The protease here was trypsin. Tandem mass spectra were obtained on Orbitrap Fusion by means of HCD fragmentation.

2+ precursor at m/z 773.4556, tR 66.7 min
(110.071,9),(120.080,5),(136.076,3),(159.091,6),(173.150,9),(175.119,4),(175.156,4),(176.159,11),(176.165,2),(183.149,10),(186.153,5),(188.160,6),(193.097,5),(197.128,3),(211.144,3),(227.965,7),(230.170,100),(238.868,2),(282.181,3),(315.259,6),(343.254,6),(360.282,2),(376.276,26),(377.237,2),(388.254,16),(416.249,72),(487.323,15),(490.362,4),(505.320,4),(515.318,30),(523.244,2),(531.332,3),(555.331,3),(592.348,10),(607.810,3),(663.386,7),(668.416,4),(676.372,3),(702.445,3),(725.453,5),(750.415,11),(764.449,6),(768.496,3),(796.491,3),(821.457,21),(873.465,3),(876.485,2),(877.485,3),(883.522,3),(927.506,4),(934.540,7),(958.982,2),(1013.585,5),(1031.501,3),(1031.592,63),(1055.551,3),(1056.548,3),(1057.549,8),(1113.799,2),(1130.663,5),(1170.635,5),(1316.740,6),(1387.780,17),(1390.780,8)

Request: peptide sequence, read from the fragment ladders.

Precursor record: m/z 773.4556 | charge 2+ | neutral mass 1544.897 Da.

Beginning at water plus a proton (19.018), read the y ions from the C-terminus:
y1 376.276: +357.258 = K(+229.16)
y2 505.320: +129.044 = E
y3 592.348: +87.028 = S
y4 663.386: +71.038 = A
y5 750.415: +87.029 = S
y6 821.457: +71.042 = A
y7 934.540: +113.083 = L/I
y8 1031.592: +97.052 = P
y9 1130.663: +99.071 = V
What is left from the last y ion to MH+: 415.24 = W with the terminal +229.16

b series, N-terminal end first, starting from the mass of a proton (1.007):
b1 416.249: +415.242 = W with the terminal +229.16
b2 515.318: +99.069 = V
b4 725.453: +210.135 = a gap, perhaps L/I + P
b5 796.491: +71.038 = A
b6 883.522: +87.031 = S
b 1170.635: +287.113 = a gap, perhaps T + W
Gap between the last b ion and the whole peptide (MH+, less water): 357.26 = K(+229.16)

The spectrum matches [+229.1629]-WVPIASASEK[+229.1629], whose calculated mass is 1544.897 Da. The steps do not tell L from I, so the letters chosen there are not shown by the ladders.

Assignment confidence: 0.99
Fragment annotation: y1 = 376.276, y2 = 505.320, y3 = 592.348, y4 = 663.386, y5 = 750.415, y6 = 821.457, y7 = 934.540, y8 = 1031.592, y9 = 1130.663, b1 = 416.249, b2 = 515.318, b4 = 725.453, b5 = 796.491, b6 = 883.522, b9 = 1170.635, y8-H2O = 1013.585, a1 = 388.254, a2 = 487.323, a5 = 768.496, prec-H2O(2+) = 764.449, internal PI-CO = 183.149, internal VP = 197.128, internal PI = 211.144, internal PIA = 282.181, immonium W = 159.091, whole tag = 230.170